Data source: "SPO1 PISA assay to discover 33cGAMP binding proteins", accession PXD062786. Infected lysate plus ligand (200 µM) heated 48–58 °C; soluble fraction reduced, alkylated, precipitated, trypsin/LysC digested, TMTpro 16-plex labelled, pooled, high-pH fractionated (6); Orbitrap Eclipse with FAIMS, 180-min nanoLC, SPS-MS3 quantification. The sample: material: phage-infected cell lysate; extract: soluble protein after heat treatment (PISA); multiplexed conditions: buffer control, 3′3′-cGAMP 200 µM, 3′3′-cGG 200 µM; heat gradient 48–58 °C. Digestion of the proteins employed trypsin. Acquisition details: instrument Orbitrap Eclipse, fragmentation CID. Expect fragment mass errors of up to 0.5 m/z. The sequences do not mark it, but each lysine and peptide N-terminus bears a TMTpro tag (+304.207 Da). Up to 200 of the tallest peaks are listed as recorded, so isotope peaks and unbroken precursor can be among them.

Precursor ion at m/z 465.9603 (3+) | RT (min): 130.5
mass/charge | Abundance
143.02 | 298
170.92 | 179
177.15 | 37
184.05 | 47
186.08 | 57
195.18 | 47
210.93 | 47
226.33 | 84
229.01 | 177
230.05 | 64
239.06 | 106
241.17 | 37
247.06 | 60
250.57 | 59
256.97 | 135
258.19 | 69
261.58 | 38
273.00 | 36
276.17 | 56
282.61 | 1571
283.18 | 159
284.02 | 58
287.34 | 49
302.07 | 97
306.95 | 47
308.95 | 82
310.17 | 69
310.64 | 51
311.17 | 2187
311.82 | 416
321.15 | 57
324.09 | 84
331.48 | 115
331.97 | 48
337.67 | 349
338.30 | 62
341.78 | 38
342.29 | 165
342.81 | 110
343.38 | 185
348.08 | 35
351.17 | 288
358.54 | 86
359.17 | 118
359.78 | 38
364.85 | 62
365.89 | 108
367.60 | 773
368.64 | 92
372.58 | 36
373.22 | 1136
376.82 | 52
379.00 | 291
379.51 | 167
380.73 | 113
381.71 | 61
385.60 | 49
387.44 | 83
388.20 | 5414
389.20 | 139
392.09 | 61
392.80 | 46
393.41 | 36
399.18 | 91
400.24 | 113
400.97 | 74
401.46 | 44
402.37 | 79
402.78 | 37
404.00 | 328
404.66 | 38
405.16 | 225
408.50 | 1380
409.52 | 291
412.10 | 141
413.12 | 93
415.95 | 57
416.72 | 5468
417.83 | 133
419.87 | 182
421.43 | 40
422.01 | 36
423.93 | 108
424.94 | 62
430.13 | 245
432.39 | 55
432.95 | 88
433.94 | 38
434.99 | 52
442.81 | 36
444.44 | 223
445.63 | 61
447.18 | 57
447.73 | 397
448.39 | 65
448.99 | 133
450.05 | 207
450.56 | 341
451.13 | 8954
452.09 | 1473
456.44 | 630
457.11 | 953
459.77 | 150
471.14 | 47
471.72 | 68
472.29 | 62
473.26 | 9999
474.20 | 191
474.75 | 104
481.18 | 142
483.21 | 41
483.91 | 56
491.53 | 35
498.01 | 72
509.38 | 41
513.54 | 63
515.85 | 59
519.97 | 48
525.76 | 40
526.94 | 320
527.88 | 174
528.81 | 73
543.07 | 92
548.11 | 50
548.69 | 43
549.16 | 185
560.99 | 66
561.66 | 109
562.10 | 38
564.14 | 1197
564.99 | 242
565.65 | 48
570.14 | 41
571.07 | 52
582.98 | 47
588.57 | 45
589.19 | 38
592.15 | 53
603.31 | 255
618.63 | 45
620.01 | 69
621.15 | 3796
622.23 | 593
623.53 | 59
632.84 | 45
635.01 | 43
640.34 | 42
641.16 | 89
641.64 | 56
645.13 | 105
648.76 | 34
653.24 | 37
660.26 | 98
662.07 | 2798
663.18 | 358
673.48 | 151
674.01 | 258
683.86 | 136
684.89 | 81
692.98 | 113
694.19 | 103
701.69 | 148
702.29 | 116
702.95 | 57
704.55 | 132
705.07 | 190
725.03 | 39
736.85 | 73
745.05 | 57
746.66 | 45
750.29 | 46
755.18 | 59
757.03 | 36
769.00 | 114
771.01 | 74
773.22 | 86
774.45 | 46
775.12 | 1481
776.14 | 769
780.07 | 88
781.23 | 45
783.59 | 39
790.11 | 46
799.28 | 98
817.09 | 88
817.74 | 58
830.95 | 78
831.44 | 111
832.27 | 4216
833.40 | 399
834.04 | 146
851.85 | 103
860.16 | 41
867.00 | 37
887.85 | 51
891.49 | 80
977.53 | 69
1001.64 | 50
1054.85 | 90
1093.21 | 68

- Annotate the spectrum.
  282.61 y2++; 311.17 y3++; 367.60 y4++; 379.00 b4-H2O++; 388.20 b4++; 416.72 b5++; 451.13 y1; 452.09 y1 iso1; 473.26 b6++; 564.14 y2; 564.99 y2 iso1; 621.15 y3; 622.23 y3 iso1; 662.07 b3; 663.18 b3 iso1; 775.12 b4; 776.14 b4 iso1; 832.27 b5; 833.40 b5 iso1

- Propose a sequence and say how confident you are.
  DELLGLK, high, 98%

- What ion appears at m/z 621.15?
  Peak m/z 621.15 -> y3: the last 3 residues (GLK), charge 1+.

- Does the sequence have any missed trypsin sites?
  Missed sites: 0.

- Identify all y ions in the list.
  y1, y2, y3 and y4.

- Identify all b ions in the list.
  b3, b4, b5 and b6.